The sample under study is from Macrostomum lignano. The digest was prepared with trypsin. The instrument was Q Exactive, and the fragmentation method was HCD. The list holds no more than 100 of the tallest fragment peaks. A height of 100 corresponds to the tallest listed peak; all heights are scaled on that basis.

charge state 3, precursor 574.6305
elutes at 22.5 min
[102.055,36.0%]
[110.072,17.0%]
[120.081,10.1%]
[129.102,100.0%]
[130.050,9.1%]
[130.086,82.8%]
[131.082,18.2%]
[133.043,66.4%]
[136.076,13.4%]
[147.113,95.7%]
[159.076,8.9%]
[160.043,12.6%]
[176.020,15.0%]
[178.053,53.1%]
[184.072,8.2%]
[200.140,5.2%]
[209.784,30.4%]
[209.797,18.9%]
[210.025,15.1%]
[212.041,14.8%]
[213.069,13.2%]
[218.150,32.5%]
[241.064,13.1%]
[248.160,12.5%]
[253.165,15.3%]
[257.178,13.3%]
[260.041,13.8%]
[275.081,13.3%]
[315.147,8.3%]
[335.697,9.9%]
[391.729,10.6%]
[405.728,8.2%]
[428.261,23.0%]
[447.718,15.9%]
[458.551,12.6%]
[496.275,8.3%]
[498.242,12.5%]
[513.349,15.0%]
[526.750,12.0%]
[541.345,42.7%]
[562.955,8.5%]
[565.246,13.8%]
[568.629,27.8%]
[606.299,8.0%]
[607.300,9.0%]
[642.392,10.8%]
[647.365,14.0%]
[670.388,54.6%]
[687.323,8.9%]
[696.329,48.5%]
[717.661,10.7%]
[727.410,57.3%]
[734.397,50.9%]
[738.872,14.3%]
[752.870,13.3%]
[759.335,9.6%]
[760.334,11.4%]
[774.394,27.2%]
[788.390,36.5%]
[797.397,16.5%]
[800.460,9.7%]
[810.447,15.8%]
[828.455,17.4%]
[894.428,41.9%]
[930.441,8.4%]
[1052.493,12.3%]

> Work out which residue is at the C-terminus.
Lysine, written K.

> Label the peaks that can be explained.
147.113: y1 +K | 218.150: y2 +A | 647.365: y5 +C[Carbamidomethyl]RI | 734.397: y6 +S | 894.428: y7 +C[Carbamidomethyl] | 447.718: y7++ | 498.242: y8++ +T | 1052.493: y9 +G | 526.750: y9++ | 428.261: b4 | 541.345: b5 +L | 670.388: b6 +E | 335.697: b6++ | 727.410: b7 +G | 828.455: b8 +T | 696.329: b12++ | 752.870: b13++ +I | 788.390: b14++ +A | 129.102: y1-H2O | 130.086: y1-NH3 | 200.140: y2-H2O | 253.165: b2-NH3 | 810.447: b8-H2O | 405.728: b8-H2O++ | 687.323: b12-H2O++ | 513.349: a5 | 642.392: a6 | 800.460: a8 | 568.629: precursor-H2O+++ | 131.082: int(AS-CO) | 159.076: int(AS) | 102.055: immonium E | 133.043: immonium C(cam)

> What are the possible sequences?
LRASLEGTC[Carbamidomethyl]SC[Carbamidomethyl]RIAK
Confidence: 99%

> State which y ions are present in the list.
y1, y2, y5, y6, y7, y8 and y9.